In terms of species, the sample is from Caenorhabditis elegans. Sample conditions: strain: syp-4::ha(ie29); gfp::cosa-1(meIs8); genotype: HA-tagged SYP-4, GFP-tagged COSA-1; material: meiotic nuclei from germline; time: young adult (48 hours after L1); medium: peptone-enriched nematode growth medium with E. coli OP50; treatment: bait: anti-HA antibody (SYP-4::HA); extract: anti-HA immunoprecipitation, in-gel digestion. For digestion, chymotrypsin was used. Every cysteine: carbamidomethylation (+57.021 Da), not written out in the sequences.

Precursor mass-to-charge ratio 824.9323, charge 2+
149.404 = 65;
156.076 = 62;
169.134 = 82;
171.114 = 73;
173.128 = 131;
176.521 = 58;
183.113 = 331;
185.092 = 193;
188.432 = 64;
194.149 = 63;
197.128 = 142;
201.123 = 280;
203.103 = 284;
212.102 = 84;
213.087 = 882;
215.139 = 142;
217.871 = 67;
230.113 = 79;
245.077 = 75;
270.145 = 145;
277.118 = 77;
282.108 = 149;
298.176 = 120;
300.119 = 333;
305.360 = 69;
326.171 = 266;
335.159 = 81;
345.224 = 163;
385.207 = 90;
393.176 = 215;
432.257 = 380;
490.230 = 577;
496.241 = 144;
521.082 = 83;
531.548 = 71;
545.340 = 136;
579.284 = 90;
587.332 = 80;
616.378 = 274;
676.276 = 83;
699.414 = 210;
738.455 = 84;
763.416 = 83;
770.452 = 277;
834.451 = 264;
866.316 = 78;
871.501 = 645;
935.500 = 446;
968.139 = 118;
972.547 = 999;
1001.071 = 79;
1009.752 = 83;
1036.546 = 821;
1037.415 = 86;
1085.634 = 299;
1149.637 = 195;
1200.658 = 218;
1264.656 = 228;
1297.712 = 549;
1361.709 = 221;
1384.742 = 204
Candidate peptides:
#1 VTSPDITTAM[Oxidation]AISGRL [0.99]
Explained intensity: 64%; Cleavages seen: 12 of 15; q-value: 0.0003; Measured neutral mass: 1647.850 Da
What each peak is:
- a2, 173.128
- b2-H2O, 183.113
- b2, 201.123
- b3-H2O, 270.145
- int. SPD-H2O, 282.108
- int. SPD, 300.119
- int. PDI, 326.171
- y3, 345.224
- b4, 385.207
- y4, 432.257
- y5, 545.340
- y6, 616.378
- y7-CH4SO, 699.414
- y7, 763.416
- y8-CH4SO, 770.452
- y8, 834.451
- y9-CH4SO, 871.501
- y9, 935.500
- y10-CH4SO, 972.547
- y10, 1036.546
- y11-CH4SO, 1085.634
- y11, 1149.637
- y12-CH4SO, 1200.658
- y12, 1264.656
- y13-CH4SO, 1297.712
- y13, 1361.709
- y14-CH4SO, 1384.742